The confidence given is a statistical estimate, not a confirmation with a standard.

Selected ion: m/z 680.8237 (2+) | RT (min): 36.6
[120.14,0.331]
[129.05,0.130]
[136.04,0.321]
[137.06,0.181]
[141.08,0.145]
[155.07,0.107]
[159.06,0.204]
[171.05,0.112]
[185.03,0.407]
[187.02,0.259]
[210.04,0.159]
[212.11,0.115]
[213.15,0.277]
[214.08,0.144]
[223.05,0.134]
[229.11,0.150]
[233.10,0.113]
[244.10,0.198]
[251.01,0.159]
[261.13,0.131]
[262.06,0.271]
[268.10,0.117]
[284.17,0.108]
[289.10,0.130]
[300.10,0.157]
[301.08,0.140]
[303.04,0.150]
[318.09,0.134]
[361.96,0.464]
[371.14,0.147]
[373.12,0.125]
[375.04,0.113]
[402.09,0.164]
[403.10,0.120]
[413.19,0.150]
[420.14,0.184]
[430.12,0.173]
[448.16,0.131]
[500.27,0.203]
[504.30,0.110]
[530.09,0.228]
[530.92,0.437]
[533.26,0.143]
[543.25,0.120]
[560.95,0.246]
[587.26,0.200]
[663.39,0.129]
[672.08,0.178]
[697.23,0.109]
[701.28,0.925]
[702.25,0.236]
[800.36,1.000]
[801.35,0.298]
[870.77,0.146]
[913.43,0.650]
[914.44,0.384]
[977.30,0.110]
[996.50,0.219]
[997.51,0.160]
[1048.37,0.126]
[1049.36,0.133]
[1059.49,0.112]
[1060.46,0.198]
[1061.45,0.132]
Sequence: NVSPMGDVPTDTK
P(correct): 80%
Next best: another sequence or form (20%)
Peak labels: 129.05: y1-18; 284.17: b3-17; 530.92: y10^2; 543.25: y5-18; 672.08: p-18^2; 701.28: b7; 702.25: b7 isotope; 800.36: b8; 801.35: b8 isotope; 1060.46: y10; 1061.45: y10 isotope

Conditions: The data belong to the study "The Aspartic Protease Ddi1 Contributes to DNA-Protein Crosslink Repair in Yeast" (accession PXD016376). Sample organism: Saccharomyces cerevisiae. The sample: material: chromatin fraction. The proteins underwent trypsin digestion. Mass spectrometer: Orbitrap Fusion. Fragmentation method: HCD. Fragment masses are of low resolution, good to about 0.5 m/z.